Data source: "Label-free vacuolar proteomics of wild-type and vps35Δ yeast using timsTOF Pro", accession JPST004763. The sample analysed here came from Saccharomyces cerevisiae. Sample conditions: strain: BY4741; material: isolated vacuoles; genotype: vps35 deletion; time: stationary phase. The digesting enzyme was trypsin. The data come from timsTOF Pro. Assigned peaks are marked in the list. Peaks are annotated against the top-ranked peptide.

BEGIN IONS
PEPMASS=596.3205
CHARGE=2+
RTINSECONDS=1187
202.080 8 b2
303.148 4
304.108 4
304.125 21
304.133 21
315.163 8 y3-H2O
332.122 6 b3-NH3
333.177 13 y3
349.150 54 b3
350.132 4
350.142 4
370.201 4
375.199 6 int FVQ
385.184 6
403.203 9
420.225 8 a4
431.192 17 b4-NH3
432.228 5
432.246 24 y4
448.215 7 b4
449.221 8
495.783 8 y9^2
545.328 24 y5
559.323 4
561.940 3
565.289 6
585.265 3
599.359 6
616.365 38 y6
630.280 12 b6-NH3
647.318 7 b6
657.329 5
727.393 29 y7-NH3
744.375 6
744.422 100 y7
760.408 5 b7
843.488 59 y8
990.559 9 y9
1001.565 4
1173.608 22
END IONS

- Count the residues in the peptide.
  The peptide has 11 residues.

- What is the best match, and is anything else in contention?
  SNFVQALVEGK
Reliability: 0.99
Not ruled out: nothing close

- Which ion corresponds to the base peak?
  m/z 744.422 corresponds to y7, i.e. the last 7 residues (QALVEGK), charge 1+.

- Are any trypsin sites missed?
  None present.